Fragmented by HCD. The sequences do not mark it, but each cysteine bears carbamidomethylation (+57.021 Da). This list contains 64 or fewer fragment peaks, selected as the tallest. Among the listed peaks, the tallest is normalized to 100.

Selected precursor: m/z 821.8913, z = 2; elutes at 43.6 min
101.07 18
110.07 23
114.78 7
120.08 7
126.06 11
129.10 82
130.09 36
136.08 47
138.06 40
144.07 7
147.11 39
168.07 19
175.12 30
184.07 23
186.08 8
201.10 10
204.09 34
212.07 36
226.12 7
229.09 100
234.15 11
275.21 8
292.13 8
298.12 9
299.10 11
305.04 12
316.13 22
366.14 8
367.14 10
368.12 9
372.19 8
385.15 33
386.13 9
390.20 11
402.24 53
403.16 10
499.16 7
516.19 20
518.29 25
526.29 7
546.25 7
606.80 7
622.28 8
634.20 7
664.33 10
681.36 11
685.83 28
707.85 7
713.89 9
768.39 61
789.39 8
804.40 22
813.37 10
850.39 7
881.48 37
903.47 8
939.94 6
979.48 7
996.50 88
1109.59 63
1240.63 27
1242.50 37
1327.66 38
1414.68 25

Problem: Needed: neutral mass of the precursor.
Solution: Applying (m/z − 1.00728) × 2 yields 1641.768 Da.

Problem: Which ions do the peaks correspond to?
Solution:
147.11 → y1 +K
390.20 → y3 +QD
518.29 → y4 +K
681.36 → y5 +Y
768.39 → y6 +S
881.48 → y7 +I
996.50 → y8 +D
1109.59 → y9 +I
1240.63 → y10 +M
1327.66 → y11 +S
664.33 → y11²⁺
1414.68 → y12 +S
707.85 → y12²⁺
229.09 → b2 +NN
316.13 → b3 +S
403.16 → b4 +S
129.10 → y1-H2O
130.09 → y1-NH3
372.19 → y3-H2O
979.48 → y8-NH3
212.07 → b2-NH3
298.12 → b3-H2O
299.10 → b3-NH3
385.15 → b4-H2O
386.13 → b4-NH3
516.19 → b5-H2O
201.10 → a2
813.37 → parent-NH3²⁺
101.07 → imm. Q
136.08 → imm. Y

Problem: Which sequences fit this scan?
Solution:
1. NNSSMIDISYKQDK [99%]

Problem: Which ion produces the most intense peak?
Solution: The peak at m/z 229.09 is b2: the first 2 residues (NN), charge 1+.

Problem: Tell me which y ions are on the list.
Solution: y1, y3, y4, y5, y6, y7, y8, y9, y10, y11 and y12.

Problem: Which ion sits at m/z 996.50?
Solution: Peak m/z 996.50 -> y8: the last 8 residues (DISYKQDK), charge 1+.